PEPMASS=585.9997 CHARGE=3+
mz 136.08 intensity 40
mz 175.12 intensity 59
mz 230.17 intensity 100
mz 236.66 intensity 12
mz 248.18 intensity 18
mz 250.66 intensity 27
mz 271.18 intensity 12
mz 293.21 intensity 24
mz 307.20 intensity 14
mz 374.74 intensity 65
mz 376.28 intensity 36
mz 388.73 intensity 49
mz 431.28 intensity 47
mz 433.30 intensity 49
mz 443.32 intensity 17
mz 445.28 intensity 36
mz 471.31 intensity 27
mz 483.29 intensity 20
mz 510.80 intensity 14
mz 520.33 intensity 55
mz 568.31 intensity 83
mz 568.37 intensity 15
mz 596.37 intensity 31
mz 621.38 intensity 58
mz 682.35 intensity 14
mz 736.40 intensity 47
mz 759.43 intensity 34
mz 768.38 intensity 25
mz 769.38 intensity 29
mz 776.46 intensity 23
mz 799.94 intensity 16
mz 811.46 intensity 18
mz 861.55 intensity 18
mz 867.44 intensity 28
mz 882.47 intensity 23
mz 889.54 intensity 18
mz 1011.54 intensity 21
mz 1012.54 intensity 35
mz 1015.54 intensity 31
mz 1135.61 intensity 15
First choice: [TMT6plex]-RNIYLMDTSGK[TMT6plex] (very high, 99%)
Mods: a TMT 6/10/11-plex tag on the N-terminus and a TMT 6/10/11-plex tag on K11
Precursor error: +1.0 ppm
Cleavages seen: 9 of 10
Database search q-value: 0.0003
Source protein: Replication protein A 70 kDa DNA-binding subunit (RPA1, P27694)
Protein's organism: Homo sapiens
Precursor neutral mass: 1754.977 Da
Ions assigned:
mz 136.08 intensity 40 "immonium Y"
mz 175.12 intensity 59 "?"
mz 230.17 intensity 100 "cleaved tag"
mz 236.66 intensity 12 "?"
mz 248.18 intensity 18 "?"
mz 250.66 intensity 27 "b2²⁺"
mz 271.18 intensity 12 "?"
mz 293.21 intensity 24 "?"
mz 307.20 intensity 14 "b3²⁺"
mz 374.74 intensity 65 "?"
mz 376.28 intensity 36 "y1"
mz 388.73 intensity 49 "b4²⁺"
mz 431.28 intensity 47 "?"
mz 433.30 intensity 49 "y2"
mz 443.32 intensity 17 "?"
mz 445.28 intensity 36 "b5²⁺"
mz 471.31 intensity 27 "?"
mz 483.29 intensity 20 "b2-NH3"
mz 510.80 intensity 14 "b6²⁺"
mz 520.33 intensity 55 "y3"
mz 568.31 intensity 83 "b7²⁺"
mz 568.37 intensity 15 "?"
mz 596.37 intensity 31 "b3-NH3"
mz 621.38 intensity 58 "y4"
mz 682.35 intensity 14 "b10-NH3²⁺"
mz 736.40 intensity 47 "y5"
mz 759.43 intensity 34 "b4-NH3"
mz 768.38 intensity 25 "?"
mz 769.38 intensity 29 "?"
mz 776.46 intensity 23 "b4"
mz 799.94 intensity 16 "?"
mz 811.46 intensity 18 "?"
mz 861.55 intensity 18 "a5"
mz 867.44 intensity 28 "y6"
mz 882.47 intensity 23 "?"
mz 889.54 intensity 18 "b5"
mz 1011.54 intensity 21 "?"
mz 1012.54 intensity 35 "?"
mz 1015.54 intensity 31 "?"
mz 1135.61 intensity 15 "b7"

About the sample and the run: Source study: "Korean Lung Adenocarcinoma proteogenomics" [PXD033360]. The sample material stems from Homo sapiens. The sample: material: lung tissue; clinical group: never-smoker lung adenocarcinoma without EGFR or ALK alteration; extract: tryptic peptides, high-pH reversed-phase fraction, global proteome; fraction: 11. Proteins were subjected to digestion with trypsin. Fragmentation by HCD; spectra measured on Q Exactive.